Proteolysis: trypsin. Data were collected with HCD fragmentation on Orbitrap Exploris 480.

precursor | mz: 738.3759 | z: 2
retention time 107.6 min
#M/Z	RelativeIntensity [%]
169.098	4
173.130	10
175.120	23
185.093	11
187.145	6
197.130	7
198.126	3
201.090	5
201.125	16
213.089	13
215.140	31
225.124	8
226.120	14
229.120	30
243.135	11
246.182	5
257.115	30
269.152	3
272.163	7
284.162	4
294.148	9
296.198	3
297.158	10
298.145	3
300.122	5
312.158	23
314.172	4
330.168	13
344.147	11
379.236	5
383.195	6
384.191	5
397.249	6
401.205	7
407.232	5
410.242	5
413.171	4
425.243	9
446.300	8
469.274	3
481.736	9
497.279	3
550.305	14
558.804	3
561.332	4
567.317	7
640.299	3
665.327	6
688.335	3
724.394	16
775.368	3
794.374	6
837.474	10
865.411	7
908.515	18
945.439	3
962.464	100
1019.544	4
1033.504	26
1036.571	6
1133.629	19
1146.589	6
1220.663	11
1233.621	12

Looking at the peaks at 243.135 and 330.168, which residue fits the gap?
Gap: 87.033 | Match: serine (S) | Residue mass: 87.032

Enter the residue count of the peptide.
Residue count: 13.

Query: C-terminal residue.
R = arginine.

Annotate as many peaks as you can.
y1 +R 175.120 | y4 +LFD 550.305 | y5 +D 665.327 | y6 +E 794.374 | y7 +A 865.411 | y8 +P 962.464 | y8^2+ 481.736 | y9 +A 1033.504 | y10 +L 1146.589 | y11 +S 1233.621 | b2 +EL 243.135 | b3 +S 330.168 | y8-17 945.439 | b2-18 225.124 | b3-18 312.158 | b4-18 425.243 | a2 215.140 | internal-AP 169.098 | internal-LS-28 173.130 | internal-AE 201.090 | internal-LS 201.125 | internal-DL 229.120 | internal-SLA 272.163 | internal-PAED 413.171

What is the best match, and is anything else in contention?
* ELSLAPAEDLFDR (confidence 99%)

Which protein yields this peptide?
Glycine--tRNA ligase (GlyRS, Q04451), residues 107 to 119; number of other genes with the same peptide: 1.

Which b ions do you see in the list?
b2 and b3.

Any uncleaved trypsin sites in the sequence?
The peptide contains none.

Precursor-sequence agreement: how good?
Calculated m/z: 738.3725; error: +4.7 ppm.